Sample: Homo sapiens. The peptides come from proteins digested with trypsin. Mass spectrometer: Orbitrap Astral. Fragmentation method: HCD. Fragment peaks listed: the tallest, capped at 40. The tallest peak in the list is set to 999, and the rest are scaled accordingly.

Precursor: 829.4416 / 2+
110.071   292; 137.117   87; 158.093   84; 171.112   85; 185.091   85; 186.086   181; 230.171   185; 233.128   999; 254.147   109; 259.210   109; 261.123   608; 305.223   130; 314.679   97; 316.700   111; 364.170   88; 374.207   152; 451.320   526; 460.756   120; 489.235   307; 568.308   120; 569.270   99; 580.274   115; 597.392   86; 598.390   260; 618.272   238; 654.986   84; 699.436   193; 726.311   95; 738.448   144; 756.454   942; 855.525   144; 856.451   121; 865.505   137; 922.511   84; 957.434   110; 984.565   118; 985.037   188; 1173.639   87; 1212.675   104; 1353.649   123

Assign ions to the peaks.
158.093 -> a2 | 186.086 -> b2 | 374.207 -> int. PYI | 451.320 -> y1 | 489.235 -> int. PYID | 598.390 -> y2 | 618.272 -> int. PYIDE | 699.436 -> y3 | 738.448 -> y4-H2O | 756.454 -> y4 | 855.525 -> y5 | 984.565 -> y6 | 1212.675 -> y8

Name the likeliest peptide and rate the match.
GQPYIDEVGTFK(+304.21)
Match probability: 99%

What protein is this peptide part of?
Myelin protein P0 (MPZ, P25189), residues 85 to 96.